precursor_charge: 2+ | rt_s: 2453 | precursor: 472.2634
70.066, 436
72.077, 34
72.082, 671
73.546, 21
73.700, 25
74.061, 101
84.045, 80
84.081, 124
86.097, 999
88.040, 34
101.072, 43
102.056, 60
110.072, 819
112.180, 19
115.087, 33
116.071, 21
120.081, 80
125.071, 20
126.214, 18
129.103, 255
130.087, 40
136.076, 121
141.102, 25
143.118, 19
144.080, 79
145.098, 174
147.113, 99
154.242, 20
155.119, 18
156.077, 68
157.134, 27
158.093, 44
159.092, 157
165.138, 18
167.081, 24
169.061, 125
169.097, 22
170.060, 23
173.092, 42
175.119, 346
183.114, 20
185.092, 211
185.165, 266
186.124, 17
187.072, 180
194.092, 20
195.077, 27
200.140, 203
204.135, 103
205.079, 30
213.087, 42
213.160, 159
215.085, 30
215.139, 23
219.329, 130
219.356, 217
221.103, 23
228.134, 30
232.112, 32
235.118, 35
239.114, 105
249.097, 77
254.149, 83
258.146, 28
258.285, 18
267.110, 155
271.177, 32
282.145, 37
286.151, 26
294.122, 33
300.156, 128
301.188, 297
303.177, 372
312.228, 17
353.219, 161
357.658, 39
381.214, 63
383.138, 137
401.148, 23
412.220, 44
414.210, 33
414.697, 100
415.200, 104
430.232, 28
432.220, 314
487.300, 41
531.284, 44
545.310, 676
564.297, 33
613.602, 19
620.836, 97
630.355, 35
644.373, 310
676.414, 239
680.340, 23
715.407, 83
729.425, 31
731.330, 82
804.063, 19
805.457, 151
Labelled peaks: 72.08: Imm-V, 84.05: Imm-E-H2O, 86.10: Imm-L/I, 101.07: Imm-Q, 102.06: a1, 158.09: y1-NH3, 169.06: b2-H2O, 175.12: y1, 187.07: b2, 282.15: b3-H2O, 286.15: y2-NH3, 300.16: b3, 303.18: y2, 381.21: b4-H2O, 414.21: y3-H2O, 432.22: y3, 545.31: y4, 644.37: y5
Candidate: EGLVIEQR (almost certain, 99%)
Calculated mass: 942.5134 Da; Bonds covered: 6 of 7; Observed mass: 942.512 Da; Order not shown by the fragments: E1-G2

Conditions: Material from Drosophila melanogaster was analysed. Sample details: material: flight muscle. Proteins were subjected to digestion with trypsin. Tandem mass spectra were obtained on Q Exactive HF by means of HCD fragmentation.